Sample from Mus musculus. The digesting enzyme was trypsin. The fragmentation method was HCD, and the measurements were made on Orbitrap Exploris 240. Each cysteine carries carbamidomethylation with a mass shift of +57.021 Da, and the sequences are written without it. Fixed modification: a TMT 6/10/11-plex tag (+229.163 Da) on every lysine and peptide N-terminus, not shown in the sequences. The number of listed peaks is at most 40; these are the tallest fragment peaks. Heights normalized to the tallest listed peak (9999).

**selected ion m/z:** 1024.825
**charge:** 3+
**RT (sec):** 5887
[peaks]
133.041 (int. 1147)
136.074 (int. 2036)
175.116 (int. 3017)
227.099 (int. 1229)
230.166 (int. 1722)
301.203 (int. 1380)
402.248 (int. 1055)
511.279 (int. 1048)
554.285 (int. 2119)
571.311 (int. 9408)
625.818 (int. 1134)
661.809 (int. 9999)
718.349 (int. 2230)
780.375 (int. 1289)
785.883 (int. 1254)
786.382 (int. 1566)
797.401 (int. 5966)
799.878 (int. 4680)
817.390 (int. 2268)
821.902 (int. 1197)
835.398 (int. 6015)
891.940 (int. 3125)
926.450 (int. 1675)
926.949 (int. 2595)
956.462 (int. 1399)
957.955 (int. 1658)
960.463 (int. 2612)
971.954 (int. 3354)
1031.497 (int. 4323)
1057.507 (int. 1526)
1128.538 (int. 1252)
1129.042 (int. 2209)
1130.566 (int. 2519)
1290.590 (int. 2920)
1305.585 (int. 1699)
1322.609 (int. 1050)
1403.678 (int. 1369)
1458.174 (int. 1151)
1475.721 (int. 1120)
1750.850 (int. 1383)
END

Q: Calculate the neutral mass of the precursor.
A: It comes to 3071.453 Da, via (m/z − 1.00728) × 3.

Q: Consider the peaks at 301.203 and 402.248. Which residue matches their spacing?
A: The match is threonine (T): gap 101.045, residue mass 101.048.

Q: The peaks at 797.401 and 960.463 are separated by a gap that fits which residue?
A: The interval measures 163.062 and matches tyrosine (Y), residue mass 163.063.

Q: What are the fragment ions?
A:
b9^2+: 661.809
y5: 571.311
b12^2+: 835.398
y7: 797.401
b11^2+: 799.878
y9: 1031.497
b14^2+: 971.954
b13^2+: 891.940
y1: 175.116
y11: 1290.590
y8: 960.463
y10: 1130.566
b5: 817.390
b10^2+: 718.349
y19^2+ isotope: 1129.042
y5-NH3: 554.285
immonium Y: 136.074
cleaved tag: 230.166
b9-NH3: 1305.585
b6-NH3: 956.462
y15: 1750.850
b1: 301.203
y12: 1403.678
y7-NH3: 780.375
y19^2+: 1128.538
internal PE: 227.099
immonium C(cam): 133.041
b2: 402.248
b9: 1322.609

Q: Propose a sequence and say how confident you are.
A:
#1 ATWNDRFSDIYALCVAYPEPLGER (0.99)

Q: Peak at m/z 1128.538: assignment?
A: At m/z 1128.538: y19^2+, corresponding to the last 19 residues (RFSDIYALCVAYPEPLGER), charge 2+.